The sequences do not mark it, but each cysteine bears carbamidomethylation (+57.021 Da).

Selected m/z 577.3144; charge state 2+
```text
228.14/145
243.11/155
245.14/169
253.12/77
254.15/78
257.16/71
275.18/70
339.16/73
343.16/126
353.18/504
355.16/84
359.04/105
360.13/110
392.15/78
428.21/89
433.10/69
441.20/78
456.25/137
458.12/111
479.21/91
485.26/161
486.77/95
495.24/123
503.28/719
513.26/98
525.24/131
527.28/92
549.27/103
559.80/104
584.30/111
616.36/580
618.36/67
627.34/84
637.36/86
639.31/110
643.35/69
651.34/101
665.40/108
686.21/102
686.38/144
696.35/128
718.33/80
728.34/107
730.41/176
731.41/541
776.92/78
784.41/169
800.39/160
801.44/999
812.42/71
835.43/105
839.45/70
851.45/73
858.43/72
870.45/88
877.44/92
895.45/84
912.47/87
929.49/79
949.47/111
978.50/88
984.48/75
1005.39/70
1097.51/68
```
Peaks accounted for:
y4 503.28
y5 616.36
y6 730.41
y7 801.44
y8 929.49
b3 353.18
b6 651.34
y4-H2O 485.26
y7-NH3 784.41
y8-NH3 912.47
y8-H2O(2+) 456.25
int. ANIE 428.21
Top candidate: [Gln->pyro-Glu]-QLQANIEVQK
P(correct): 99%
Lower-ranked matches: -
Modifications: cyclisation to pyroglutamate on the N-terminus
Precursor error: +0.3 ppm
Bonds covered: 5 of 9
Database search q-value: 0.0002
Protein: Multidrug export protein EmrA (emrA, P27303)
Protein's organism: Escherichia coli
Neutral mass: 1152.614 Da
Residues whose order the peaks leave open: Q1-L2, E7-K10

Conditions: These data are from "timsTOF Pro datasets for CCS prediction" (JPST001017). Sampled organism(s): Escherichia coli. Sample details: run type: fraction series; extract: tryptic digest, SCX StageTip fractionation; fraction: SCX fraction 2. The digestion used trypsin. The peptides were measured on timsTOF Pro.